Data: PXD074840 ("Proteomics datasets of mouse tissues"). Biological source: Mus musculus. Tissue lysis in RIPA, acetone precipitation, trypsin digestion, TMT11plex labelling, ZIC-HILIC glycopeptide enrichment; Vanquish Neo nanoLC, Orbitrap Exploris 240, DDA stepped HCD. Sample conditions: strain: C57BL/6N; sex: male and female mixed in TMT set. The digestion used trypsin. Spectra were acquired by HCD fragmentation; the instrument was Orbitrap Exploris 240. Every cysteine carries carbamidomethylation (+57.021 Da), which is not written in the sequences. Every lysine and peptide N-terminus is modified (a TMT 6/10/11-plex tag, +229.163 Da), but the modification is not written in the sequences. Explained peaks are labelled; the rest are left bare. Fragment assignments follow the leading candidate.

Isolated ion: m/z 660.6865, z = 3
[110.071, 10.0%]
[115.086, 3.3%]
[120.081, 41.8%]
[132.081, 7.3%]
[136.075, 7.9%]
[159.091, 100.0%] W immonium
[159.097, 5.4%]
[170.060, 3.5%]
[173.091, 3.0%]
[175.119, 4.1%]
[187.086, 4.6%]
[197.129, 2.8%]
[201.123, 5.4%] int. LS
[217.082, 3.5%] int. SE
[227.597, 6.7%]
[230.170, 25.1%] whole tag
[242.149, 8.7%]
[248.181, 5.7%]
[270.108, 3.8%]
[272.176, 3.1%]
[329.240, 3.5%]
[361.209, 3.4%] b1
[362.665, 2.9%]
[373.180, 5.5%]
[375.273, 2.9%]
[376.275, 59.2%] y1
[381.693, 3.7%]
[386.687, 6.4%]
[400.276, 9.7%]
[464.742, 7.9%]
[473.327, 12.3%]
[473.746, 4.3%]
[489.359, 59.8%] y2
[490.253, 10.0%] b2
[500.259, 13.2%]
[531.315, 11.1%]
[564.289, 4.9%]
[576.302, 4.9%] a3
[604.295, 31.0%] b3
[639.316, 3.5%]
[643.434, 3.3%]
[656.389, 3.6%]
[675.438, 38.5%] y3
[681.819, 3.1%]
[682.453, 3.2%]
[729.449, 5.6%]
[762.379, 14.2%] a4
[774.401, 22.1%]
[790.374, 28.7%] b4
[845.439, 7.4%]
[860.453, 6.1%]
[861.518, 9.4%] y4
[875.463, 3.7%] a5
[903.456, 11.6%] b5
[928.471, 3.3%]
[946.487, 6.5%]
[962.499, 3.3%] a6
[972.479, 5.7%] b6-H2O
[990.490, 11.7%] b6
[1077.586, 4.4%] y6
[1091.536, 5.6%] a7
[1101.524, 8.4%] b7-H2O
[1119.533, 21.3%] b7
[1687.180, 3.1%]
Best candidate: MENWLSEWWLK
Chance of being right: 0.99
Modified residues: only the fixed ones
Calculated monoisotopic mass: 1979.0381 Da
Explained intensity: 63%
Backbone bonds with an ion: 10 of 10
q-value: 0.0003
Order not shown by the fragments: none